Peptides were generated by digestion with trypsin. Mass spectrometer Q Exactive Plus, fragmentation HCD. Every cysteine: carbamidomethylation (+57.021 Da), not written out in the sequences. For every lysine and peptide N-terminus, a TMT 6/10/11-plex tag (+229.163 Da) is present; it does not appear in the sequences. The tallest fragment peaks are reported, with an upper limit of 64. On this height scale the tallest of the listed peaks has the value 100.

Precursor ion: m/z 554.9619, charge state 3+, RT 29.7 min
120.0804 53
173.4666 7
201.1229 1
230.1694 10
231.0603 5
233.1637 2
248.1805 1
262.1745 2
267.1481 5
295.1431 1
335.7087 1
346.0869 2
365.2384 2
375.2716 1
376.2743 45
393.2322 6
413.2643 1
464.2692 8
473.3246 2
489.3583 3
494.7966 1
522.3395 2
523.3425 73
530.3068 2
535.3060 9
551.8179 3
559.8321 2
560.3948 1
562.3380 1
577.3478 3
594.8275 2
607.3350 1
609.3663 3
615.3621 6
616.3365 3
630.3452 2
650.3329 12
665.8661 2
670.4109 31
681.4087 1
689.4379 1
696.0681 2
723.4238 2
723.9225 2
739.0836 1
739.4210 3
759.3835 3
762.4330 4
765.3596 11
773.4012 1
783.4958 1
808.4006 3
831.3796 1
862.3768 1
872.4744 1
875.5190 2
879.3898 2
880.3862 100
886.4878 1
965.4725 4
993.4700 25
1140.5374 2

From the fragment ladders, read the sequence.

Precursor m/z = 554.9619, charge = 3+, neutral mass = 1661.864 Da.

y series, read from the C-terminus, starting from water plus a proton (19.018):
y1 376.2743: +357.2565 = K(+229.16)
y2 523.3425: +147.0682 = F
y3 670.4109: +147.0684 = F
y4 783.4958: +113.0849 = L/I
What is left from the last y ion to MH+: 879.38 = a gap that this step does not resolve

b-ion ladder, read starting at the N-terminus, from a single proton (1.007):
b1 393.2322: +392.2249 = Y with the terminal +229.16
b2 464.2692: +71.0370 = A
b3 535.3060: +71.0368 = A
b4 650.3329: +115.0269 = D
b5 765.3596: +115.0267 = maybe D
b6 880.3862: +115.0266 = D
b7 993.4700: +113.0838 = L/I
b8 1140.5374: +147.0674 = F
What is left from the last b ion to MH+ less water: 504.32 = a gap, perhaps F + K(+229.16)

Result: YAAD<115.0267>DLFFK, incomplete where a mass is shown. L stands for leucine or isoleucine, which have the same mass.

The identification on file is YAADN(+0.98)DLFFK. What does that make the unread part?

115.0267 = N(+0.98) (calculated 115.027)
Total: 1661.871 Da calculated, 1661.864 Da from the precursor.

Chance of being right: 99%
Marked peaks:
120.08 immonium F
230.17 whole tag
231.06 DN(+0.98) internal
262.17 y2^2
267.15 FF-CO internal
295.14 FF internal
335.71 y3^2
346.09 DN(+0.98)D internal
365.24 a1
376.27 y1
393.23 b1
464.27 b2
523.34 y2
535.31 b3
650.33 b4
670.41 y3
765.36 b5
783.50 y4
862.38 b6-H2O
880.39 b6
965.47 a7
993.47 b7
1140.54 b8